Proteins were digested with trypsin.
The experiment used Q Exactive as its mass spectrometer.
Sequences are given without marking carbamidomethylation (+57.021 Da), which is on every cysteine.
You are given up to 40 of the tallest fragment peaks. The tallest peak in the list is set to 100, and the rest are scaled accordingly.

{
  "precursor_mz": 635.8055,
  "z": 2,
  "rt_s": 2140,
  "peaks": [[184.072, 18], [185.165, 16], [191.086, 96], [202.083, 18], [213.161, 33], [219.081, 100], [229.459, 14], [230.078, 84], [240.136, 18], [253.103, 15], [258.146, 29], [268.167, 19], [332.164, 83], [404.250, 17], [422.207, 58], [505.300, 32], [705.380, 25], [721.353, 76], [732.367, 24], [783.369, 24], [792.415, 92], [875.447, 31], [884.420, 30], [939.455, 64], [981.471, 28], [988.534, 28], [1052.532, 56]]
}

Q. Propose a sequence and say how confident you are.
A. M(ox)ALM(ox)SEATASVK
Reliability: 0.99

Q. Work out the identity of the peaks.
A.
191.086	a2
219.081	b2
240.136	internal-ASV-H2O
258.146	internal-ASV
268.167	b3-CH4SO
332.164	b3
404.250	y4
505.300	y5
705.380	y7
792.415	y8
875.447	y9-CH4SO
939.455	y9
988.534	y10-CH4SO
1052.532	y10

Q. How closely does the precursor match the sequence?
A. Using the theoretical m/z of 635.8045, one obtains an error of +1.6 ppm.

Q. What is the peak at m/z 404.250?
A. The peak at m/z 404.250 is assigned to y4, which represents the last 4 residues (ASVK), charge 1+.